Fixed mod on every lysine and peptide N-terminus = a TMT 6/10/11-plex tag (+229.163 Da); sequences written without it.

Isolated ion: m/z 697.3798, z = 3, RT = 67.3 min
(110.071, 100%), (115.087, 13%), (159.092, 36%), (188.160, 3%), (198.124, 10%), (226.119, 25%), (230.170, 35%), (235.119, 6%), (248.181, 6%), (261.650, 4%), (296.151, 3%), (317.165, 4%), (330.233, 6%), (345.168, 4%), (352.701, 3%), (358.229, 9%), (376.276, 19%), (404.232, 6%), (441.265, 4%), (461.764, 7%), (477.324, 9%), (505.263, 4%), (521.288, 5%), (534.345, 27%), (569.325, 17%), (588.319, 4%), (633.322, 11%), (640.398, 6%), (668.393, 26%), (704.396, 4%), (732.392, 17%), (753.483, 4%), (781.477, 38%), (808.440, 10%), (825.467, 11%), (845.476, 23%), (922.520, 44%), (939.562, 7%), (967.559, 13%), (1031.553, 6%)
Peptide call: QM[Oxidation]QVLWHPQYGTK (0.99)
Modified residues: oxidation on M2
Chemical formula: C90[13C]8H150N22[15N]2O24S
Error: -0.4 ppm
Share of listed intensity explained: 89%
Bonds covered: 11 of 12
Species: Homo sapiens
Measured neutral mass: 2089.118 Da
Explained peaks: {"110.071": "imm(H)", "159.092": "imm(W)", "198.124": "internal PQ-CO", "226.119": "internal PQ", "230.170": "tag ion", "235.119": "internal HP", "330.233": "a1+", "358.229": "b1+", "376.276": "y1+", "404.232": "y5-H2O++", "441.265": "b2-CH4SO+", "461.764": "y6++", "477.324": "y2+", "505.263": "b2+", "521.288": "y7-H2O++", "534.345": "y3+", "569.325": "b3-CH4SO+", "633.322": "b3+", "668.393": "b4-CH4SO+", "704.396": "a4+", "732.392": "b4+", "781.477": "b5-CH4SO+", "808.440": "y5-NH3+", "825.467": "y5+", "845.476": "b5+", "922.520": "y6+", "967.559": "b6-CH4SO+", "1031.553": "b6+"}

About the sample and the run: Species of origin: Homo sapiens. Experimental condition: strain: HUDEP2; material: cells; mixed conditions: wild type and HBB knockout. Protease used: trypsin. Spectra were recorded on LTQ Orbitrap using HCD fragmentation.